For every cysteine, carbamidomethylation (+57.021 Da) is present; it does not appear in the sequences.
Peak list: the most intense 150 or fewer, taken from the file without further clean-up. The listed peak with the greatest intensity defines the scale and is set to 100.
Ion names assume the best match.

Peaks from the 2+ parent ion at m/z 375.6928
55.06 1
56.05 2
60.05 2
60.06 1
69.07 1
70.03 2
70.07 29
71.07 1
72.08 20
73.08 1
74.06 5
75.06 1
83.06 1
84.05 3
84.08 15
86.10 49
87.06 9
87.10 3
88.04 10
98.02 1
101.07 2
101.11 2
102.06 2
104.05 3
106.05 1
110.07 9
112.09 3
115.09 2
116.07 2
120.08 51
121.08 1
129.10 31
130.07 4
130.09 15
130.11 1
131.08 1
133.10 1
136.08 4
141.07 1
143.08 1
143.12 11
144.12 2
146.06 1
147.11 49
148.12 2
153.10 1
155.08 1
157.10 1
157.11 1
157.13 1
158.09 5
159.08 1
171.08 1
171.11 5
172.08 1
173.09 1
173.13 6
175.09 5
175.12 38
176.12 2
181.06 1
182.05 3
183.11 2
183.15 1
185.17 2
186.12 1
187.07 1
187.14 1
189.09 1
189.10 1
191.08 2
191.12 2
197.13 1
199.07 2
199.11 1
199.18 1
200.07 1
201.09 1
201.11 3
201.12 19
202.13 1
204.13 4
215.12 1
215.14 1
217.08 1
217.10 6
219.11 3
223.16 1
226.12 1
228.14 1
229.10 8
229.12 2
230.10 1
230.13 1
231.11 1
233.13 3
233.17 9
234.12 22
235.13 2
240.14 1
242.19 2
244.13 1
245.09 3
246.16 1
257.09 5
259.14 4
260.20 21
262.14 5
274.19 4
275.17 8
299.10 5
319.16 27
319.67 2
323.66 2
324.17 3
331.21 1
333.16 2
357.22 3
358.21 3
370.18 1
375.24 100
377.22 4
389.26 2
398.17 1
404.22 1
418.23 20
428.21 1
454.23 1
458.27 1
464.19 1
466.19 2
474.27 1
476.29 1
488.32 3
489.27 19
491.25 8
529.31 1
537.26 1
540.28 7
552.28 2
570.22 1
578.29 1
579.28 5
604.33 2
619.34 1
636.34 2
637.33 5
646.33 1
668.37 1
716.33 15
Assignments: 147.11 y_1 | 262.14 y_2 | 319.16 y_3 | 418.23 y_4 | 489.27 y_5 | 636.34 y_6 | 333.16 b_3 | 129.10 y_1-H2O | 130.09 y_1-NH3 | 244.13 y_2-H2O | 201.11 y_4-NH3 2+ | 245.09 b_2-NH3 | 87.06 a_1 | 234.12 a_2 | 228.14 internal-AVG | 72.08 imm. V | 84.08 imm. K-NH3 | 88.04 imm. D | 101.11 imm. K | 120.08 imm. F | 73.08 imm. V 13C | 121.08 imm. F 13C | 130.11 y_1-H2O 13C | 148.12 y_1 13C | 235.13 a_2 13C
Suggested sequence: NFAVGDK (99%)
Modified residues: none
Elemental formula: C33H51N9O11
Calculated mass: 749.3708 Da
Mass error: +0.3 ppm
Share of listed intensity explained: 37%
Cleavages seen: 6 of 6
From protein: Phenylalanine--tRNA ligase beta subunit (pheT, A0ABY3ZAC5)
Position in protein: 91-97
Taxon: Streptomyces rimosus
Residues the ladder does not order: none

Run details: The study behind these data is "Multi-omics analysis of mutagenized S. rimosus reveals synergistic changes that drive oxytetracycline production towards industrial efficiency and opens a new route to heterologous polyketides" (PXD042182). The sample originates from Streptomyces rimosus subsp. rimosus. Proteolysis was carried out with trypsin. The spectra were recorded on Q Exactive HF. Fragment peaks have been charge-reduced to 1+ wherever their charge could be determined.